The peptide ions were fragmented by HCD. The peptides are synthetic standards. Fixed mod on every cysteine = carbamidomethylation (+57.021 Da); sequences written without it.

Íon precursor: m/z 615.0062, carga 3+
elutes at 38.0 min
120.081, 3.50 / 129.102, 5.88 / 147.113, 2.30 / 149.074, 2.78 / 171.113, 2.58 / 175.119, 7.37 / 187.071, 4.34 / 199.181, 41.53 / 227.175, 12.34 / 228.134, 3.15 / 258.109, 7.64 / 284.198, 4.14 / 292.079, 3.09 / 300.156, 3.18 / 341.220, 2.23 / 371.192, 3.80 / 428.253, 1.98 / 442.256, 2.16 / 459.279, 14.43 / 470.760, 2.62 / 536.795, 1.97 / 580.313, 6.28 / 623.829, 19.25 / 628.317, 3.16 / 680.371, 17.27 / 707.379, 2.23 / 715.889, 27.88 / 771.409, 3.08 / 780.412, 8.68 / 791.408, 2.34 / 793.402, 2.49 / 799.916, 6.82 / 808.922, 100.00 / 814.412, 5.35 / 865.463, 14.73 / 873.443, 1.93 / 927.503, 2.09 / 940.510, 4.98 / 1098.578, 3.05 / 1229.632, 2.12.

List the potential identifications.
LLGEALSSQLSVADQRR - 99%

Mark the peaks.
y1 = 175.119; y3 = 459.279; y9²⁺ = 536.795; y10²⁺ = 580.313; y11²⁺ = 623.829; y12²⁺ = 680.371; y13²⁺ = 715.889; y14²⁺ = 780.412; y15²⁺ = 808.922; y16²⁺ = 865.463; b2 = 227.175; b3 = 284.198; y3-NH3 = 442.256; y5-NH3 = 628.317; y7-NH3 = 814.412; y8-NH3 = 927.503; y11-NH3 = 1229.632; y13-NH3²⁺ = 707.379; y14-H2O²⁺ = 771.409; y15-H2O²⁺ = 799.916; a2 = 199.181; int(LG) = 171.113; int(GE) = 187.071; int(GEA) = 258.109; int(LGE) = 300.156; int(LGEA) = 371.192; int(QLSV) = 428.253

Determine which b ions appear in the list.
b2 and b3.

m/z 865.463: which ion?
m/z 865.463 is identified as y16²⁺, representing the last 16 residues (LGEALSSQLSVADQRR), charge 2+.